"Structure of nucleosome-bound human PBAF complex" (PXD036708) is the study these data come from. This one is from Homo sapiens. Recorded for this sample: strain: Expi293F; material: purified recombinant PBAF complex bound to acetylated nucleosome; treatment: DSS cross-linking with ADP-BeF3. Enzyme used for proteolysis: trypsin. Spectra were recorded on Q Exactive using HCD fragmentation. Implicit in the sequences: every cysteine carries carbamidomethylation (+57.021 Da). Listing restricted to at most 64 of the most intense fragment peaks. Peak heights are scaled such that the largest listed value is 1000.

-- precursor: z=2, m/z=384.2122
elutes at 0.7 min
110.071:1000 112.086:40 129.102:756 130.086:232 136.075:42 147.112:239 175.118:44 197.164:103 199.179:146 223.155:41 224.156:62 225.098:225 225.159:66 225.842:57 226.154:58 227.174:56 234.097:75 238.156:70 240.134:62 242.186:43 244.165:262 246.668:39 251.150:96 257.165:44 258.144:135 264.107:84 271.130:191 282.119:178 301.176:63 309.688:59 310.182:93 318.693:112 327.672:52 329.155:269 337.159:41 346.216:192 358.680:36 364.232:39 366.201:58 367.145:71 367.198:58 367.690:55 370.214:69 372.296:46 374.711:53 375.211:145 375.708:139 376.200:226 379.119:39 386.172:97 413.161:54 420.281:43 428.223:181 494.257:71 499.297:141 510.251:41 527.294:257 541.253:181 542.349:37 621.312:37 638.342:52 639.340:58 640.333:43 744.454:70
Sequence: LLHS[Dehydrated]GMK (0.85)
Modified residues: dehydration on S4
Molecular formula: C34H58N10O8S
Precursor error: -8.0 ppm
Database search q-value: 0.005
Organism: Homo sapiens
Observed mass: 766.410 Da
Fragment annotation: 147.112: y1+, 541.253: y5+, 271.130: y5++, 327.672: y6++, 227.174: b2+, 364.232: b3+, 621.312: b6+, 129.102: y1-H2O+, 130.086: y1-NH3+, 199.179: a2+, 375.211: prec-H2O++, 264.107: int HS[Dehydrated]G, 110.071: imm(H)